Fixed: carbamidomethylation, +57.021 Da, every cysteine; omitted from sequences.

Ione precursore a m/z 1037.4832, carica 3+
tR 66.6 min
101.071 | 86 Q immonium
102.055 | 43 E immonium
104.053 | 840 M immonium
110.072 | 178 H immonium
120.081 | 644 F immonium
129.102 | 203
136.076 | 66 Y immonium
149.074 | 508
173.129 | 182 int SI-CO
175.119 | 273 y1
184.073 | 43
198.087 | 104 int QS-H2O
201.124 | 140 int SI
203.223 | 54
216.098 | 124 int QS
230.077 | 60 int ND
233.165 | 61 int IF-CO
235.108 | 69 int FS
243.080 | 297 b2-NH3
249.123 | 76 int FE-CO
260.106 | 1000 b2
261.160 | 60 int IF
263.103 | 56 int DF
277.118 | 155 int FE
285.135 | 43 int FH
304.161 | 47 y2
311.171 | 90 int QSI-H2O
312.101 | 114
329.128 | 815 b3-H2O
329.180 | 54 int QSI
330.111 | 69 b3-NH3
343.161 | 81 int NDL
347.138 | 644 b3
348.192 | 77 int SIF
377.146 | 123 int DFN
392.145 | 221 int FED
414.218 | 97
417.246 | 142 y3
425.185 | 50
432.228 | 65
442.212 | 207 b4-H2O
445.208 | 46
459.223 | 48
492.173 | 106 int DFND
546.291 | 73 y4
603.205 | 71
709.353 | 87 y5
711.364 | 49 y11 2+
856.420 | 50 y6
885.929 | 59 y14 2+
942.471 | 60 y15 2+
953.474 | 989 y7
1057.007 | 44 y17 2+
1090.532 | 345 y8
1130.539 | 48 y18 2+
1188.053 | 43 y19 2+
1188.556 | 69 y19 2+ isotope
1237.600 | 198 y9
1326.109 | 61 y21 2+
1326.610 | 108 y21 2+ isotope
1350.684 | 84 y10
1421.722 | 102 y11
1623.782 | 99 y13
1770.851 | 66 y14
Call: MQSIFEDFNDLFSDALFHPFYELER
P(correct): 0.99
Modified residues: none | Elemental formula: C145H200N32O43S | Error: +3.5 ppm | Matched intensity: 88% | Bonds covered: 20 of 24 | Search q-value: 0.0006 | Observed mass: 3109.428 Da

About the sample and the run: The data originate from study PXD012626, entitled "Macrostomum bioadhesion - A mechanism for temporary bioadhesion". Sample organism: Macrostomum lignano. Recorded for this sample: strain: DV1. Protein cleavage by trypsin. Instrument: Q Exactive (fragmentation by HCD).